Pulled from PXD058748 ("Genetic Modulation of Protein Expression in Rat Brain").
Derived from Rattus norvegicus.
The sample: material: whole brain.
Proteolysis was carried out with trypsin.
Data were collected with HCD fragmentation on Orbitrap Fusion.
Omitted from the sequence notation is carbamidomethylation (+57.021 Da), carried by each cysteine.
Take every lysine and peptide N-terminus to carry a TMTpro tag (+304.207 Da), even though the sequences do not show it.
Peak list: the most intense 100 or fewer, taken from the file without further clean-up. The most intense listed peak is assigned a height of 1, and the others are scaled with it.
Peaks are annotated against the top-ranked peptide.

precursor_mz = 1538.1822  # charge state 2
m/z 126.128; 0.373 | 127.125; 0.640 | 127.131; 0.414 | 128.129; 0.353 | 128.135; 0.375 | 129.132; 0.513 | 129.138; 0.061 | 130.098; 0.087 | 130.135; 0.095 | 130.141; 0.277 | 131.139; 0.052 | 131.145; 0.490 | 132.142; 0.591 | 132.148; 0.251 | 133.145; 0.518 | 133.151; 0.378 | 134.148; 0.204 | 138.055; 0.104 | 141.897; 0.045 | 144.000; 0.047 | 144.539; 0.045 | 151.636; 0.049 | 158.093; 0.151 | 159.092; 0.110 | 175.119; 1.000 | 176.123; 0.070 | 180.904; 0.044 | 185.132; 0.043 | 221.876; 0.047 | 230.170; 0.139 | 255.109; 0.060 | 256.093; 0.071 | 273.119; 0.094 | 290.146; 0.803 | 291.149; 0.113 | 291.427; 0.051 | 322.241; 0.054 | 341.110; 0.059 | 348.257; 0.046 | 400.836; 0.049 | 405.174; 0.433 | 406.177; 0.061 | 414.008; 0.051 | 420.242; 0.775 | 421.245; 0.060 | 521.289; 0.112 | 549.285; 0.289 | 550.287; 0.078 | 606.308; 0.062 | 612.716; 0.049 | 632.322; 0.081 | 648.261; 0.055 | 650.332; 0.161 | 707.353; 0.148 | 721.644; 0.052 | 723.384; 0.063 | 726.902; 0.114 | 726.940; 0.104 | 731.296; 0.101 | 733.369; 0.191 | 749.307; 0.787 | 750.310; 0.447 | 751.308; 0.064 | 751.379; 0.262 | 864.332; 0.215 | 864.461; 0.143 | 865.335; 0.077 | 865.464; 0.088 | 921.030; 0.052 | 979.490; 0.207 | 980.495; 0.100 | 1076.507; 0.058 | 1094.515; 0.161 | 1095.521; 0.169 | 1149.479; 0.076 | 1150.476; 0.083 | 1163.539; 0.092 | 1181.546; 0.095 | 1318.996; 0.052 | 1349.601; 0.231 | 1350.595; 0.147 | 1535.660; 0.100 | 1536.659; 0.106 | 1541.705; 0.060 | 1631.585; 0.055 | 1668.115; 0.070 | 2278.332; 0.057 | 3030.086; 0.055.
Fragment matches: 175.119 y1 +R, 290.146 y2 +D, 405.174 y3 +D, 648.261 y5 +QD, 749.307 y6 +T, 864.332 y7 +D, 1149.479 y9 +WV, 1349.601 y11 +SL, 1535.660 y13 +AD, 420.242 b1 +D, 549.285 b2 +E, 650.332 b3 +T, 751.379 b4 +T, 864.461 b5 +I, 979.490 b6 +D, 1094.515 b7 +D, 1181.546 b8 +S, 158.093 y1-NH3, 273.119 y2-NH3, 731.296 y6-H2O, 632.322 b3-H2O, 733.369 b4-H2O, 1076.507 b7-H2O, 1163.539 b8-H2O, 521.289 a2, 723.384 a4, 159.092 immonium W, 126.128 reporter ion, 127.125 reporter ion, 127.131 reporter ion, 128.129 reporter ion, 128.135 reporter ion, 129.132 reporter ion, 129.138 reporter ion, 130.135 reporter ion, 130.141 reporter ion, 131.139 reporter ion, 131.145 reporter ion, 132.142 reporter ion, 132.148 reporter ion, 133.145 reporter ion, 133.151 reporter ion, 134.148 reporter ion, 176.123 y1 iso1, 291.149 y2 iso1, 406.177 y3 iso1, 421.245 b1 iso1, 550.287 b2 iso1, 750.310 y6 iso1, 751.308 y6 iso2, 865.335 y7 iso1, 865.464 b5 iso1, 980.495 b6 iso1, 1095.521 b7 iso1, 1150.476 y9 iso1, 1350.595 y11 iso1, 1536.659 y13 iso1
Possible identities:
  DETTIDDSIMDADSLWVDTQDDDR (prob. 99%)
Modified residues: only the fixed ones
Elemental formula: C120[13C]7H196N30[15N]2O54S
Calculated mass: 3074.3471 Da
Precursor mass error: +0.9 ppm
Explained intensity: 87%
Backbone bonds with an ion: 17 of 23
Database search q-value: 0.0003
From protein: Microtubule-associated protein 2 (Map2, P15146)
Residues: 1380-1403
Observed mass: 3074.350 Da
Stretches of unproven order: I9-D11, A12-D13, S14-L15, W16-V17, Q20-D21